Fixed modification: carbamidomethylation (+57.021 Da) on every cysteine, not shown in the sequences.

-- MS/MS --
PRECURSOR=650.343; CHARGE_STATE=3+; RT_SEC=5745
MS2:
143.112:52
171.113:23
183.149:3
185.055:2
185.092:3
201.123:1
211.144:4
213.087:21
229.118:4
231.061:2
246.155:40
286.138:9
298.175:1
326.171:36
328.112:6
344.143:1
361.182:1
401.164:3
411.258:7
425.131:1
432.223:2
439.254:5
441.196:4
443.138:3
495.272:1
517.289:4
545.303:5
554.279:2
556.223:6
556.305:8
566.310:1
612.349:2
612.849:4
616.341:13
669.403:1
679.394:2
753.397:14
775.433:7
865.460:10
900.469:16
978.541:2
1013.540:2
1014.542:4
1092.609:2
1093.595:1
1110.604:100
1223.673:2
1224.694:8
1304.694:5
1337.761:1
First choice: GLDDPDLLPIFHALADAR [99%]
Modifications: none; Molecular formula: C88H137N23O27; Explained intensity: 73%; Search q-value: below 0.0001; Source protein: Amidohydrolase-related domain-containing protein (SMACR_02181, A0A8S8ZTF0); Residues: 177-194; Species: Sordaria macrospora; Residues the ladder does not order: G1-L2, P5-L7, A17-R18
What each peak is:
- y2, 246.155
- y3, 361.182
- y4, 432.223
- y5, 545.303
- y6, 616.341
- y7, 753.397
- y8, 900.469
- y9, 1013.540
- y10, 1110.604
- y11, 1223.673
- y11++, 612.349
- b2, 171.113
- b3, 286.138
- b4, 401.164
- y10-H2O, 1092.609
- internal LP-CO, 183.149
- internal DP-CO, 185.092
- internal LD-CO, 201.123
- internal LP, 211.144
- internal DP, 213.087
- internal LD, 229.118
- internal DD, 231.061
- internal PDL, 326.171
- internal DDP, 328.112
- internal LDD, 344.143
- internal PDLL, 439.254
- internal LDDP, 441.196
- internal DDPD, 443.138
- internal PIFH, 495.272
- internal PIFHA, 566.310
- internal PIFHAL, 679.394

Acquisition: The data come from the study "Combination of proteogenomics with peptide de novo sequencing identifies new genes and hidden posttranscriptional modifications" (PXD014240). Species sampled: Sordaria macrospora. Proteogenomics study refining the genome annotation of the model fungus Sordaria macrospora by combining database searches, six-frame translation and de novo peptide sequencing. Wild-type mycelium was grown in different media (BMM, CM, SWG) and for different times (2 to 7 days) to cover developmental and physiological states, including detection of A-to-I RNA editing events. Sample conditions: strain: R19027 (wild type); genotype: wild type; genome: PRJNA391581; material: mycelium; time: 7 days; medium: BMM liquid medium; method: trypsin digestion, pH 8. The peptides result from digestion with trypsin.